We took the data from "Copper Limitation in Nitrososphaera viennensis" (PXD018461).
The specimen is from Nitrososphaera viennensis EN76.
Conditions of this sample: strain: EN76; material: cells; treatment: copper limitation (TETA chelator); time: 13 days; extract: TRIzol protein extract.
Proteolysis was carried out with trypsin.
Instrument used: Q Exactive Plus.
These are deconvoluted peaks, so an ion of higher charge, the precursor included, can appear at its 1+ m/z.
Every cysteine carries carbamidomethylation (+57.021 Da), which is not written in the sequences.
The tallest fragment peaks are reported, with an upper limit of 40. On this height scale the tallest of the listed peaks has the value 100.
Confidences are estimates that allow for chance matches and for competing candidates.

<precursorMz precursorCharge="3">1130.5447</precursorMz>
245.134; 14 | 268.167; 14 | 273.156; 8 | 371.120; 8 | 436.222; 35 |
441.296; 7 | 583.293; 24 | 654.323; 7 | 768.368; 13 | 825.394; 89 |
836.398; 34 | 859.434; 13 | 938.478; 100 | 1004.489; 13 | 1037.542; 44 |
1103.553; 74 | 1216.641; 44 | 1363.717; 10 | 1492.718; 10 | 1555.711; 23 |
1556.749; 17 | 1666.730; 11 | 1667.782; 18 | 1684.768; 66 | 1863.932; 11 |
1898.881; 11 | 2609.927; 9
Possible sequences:
1. LMYKGDQPAVLFENVEGSDMQVLGNAFGTMK, 99%
Formula: C149H233N37O47S3
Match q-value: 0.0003
Protein match: Putative 3-octaprenyl-4-hydroxybenzoate carboxy-lyase (ubiD, A0A060HGZ2)
Protein's organism: Nitrososphaera viennensis
Fragment matches:
b2+: 245.134
PAV internal: 268.167
y4+: 436.222
y5+: 583.293
y6+: 654.323
y7+: 768.368
y8+: 825.394
b7+: 836.398
y9+: 938.478
b9+: 1004.489
y10+: 1037.542
b10+: 1103.553
b11+: 1216.641
b12+: 1363.717
y15+: 1555.711
b29++: 1556.749
y16-H2O+: 1666.730
y16+: 1684.768